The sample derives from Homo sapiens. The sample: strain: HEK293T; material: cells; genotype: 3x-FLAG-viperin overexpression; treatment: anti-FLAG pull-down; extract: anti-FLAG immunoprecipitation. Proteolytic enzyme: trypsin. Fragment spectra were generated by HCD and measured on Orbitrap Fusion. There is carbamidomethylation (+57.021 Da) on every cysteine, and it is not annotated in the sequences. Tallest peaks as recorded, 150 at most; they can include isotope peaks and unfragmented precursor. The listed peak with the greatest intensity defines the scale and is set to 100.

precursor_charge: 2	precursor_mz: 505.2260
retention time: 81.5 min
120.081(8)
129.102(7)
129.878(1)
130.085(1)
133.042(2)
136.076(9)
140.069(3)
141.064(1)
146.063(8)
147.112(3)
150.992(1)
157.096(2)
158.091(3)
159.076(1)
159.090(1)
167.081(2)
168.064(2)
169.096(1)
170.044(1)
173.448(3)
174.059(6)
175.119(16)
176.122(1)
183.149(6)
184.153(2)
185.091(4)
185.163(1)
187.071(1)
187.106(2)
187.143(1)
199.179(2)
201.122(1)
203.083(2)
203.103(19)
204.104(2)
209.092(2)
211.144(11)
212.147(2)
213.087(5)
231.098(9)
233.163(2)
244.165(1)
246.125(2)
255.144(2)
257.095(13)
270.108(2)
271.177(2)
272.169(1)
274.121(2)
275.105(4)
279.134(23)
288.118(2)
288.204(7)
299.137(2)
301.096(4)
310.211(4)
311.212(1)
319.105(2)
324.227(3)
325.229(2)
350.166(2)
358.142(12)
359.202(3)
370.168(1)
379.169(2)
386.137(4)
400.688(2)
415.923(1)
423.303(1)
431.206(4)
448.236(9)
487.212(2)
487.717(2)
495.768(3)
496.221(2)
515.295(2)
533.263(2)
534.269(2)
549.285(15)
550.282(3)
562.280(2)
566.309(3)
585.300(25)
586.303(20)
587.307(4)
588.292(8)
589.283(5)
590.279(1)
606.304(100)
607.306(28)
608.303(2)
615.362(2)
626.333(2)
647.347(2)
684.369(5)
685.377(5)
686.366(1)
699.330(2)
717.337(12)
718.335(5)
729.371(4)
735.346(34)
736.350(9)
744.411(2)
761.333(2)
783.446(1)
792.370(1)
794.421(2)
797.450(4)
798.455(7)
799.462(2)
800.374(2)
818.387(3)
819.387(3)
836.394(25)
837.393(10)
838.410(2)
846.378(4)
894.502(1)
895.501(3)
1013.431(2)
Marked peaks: {"175.119": "y1 +R", "288.204": "y2 +L", "448.236": "y3 +C", "549.285": "y4 +T", "606.304": "y5 +G", "735.346": "y6 +E", "836.394": "y7 +T", "174.059": "b1 +(ac)-M", "275.105": "b2 +T", "158.091": "y1-NH3", "271.177": "y2-NH3", "431.206": "y3-NH3", "588.292": "y5-H2O", "589.283": "y5-NH3", "717.337": "y6-H2O", "818.387": "y7-H2O", "257.095": "b2-H2O", "386.137": "b3-H2O", "146.063": "a1", "496.221": "precursor-H2O^2", "159.076": "internal GT", "187.071": "internal EG", "203.103": "internal TE-CO", "213.087": "internal TE-H2O", "231.098": "internal TE", "246.125": "internal CL-CO", "270.108": "internal TEG-H2O", "274.121": "internal CL", "288.118": "internal TEG", "301.096": "internal GTC-H2O", "319.105": "internal GTC", "133.042": "imm(C(cam))", "176.122": "y1 iso1", "204.104": "internal TE-CO iso1", "607.306": "y5 iso1", "718.335": "y6-H2O iso1", "736.350": "y6 iso1", "819.387": "y7-H2O iso1", "837.393": "y7 iso1"}
Putative peptide: (ac)-MTEGTCLR
Estimated probability: 99%
Alternative assignments: nothing close
Modified residues: acetylation on the N-terminus; Formula: C39H68N12O15S2; Calculated monoisotopic mass: 1008.4369 Da; Mass error: +0.6 ppm; Intensity explained: 58%; Protein match: Lanosterol synthase (LSS, P48449); Observed mass: 1008.437 Da; Residues whose order the peaks leave open: none
Likely co-fragmented peptide: LPLVPESPR/2 at m/z 504.30, with b2 211.144, b3 324.227, y3 359.202, y5 585.300, y6 684.369, y7 797.450, y8 894.502